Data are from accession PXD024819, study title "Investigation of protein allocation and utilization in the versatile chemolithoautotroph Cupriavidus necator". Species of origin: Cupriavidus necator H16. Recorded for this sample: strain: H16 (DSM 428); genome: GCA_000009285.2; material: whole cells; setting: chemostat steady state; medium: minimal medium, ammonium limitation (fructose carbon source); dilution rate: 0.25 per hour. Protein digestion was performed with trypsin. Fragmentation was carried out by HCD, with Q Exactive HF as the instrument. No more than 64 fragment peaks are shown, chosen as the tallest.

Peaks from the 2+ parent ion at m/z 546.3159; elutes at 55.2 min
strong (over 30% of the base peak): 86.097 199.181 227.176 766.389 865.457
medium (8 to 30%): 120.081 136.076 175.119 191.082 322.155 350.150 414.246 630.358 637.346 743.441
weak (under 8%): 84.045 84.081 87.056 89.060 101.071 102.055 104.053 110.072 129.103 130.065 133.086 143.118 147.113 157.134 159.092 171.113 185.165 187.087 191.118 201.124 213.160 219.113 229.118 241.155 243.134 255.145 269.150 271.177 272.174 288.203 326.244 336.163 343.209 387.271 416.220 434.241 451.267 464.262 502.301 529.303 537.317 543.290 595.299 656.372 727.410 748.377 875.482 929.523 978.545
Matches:
- LLVEWYLR 0.99
Mods: none
Elemental formula: C54H82N12O12
Mass error: -0.2 ppm
Intensity explained: 69%
Bonds covered: 7 of 7
Protein match: Serine protein kinase (prkA, Q0K3C7)
Protein's organism: Cupriavidus necator
Neutral mass: 1090.617 Da
Assigned peaks: imm(E-H2O) 84.045, imm(L/I) 86.097, imm(E) 102.055, imm(Y) 136.076, imm(W) 159.092, y_1 175.119, LV-CO internal 185.165, a_2 199.181, VE-CO internal 201.124, LV internal 213.160, b_2 227.176, VE internal 229.118, y_2-NH3 271.177, y_2 288.203, WY-CO internal 322.155, b_3 326.244, WY internal 350.150, y_3-NH3 434.241, y_3 451.267, p-H2O^2 537.317, y_4 637.346, y_5-H2O 748.377, y_5 766.389, y_6 865.457, y_7 978.545
Likely interfering peptide: MSAANITAFALEAAPR [z=3] - y_2 272.174, y_3 343.209, y_4 414.246, y_5 543.290, y_6 656.372, y_7 727.410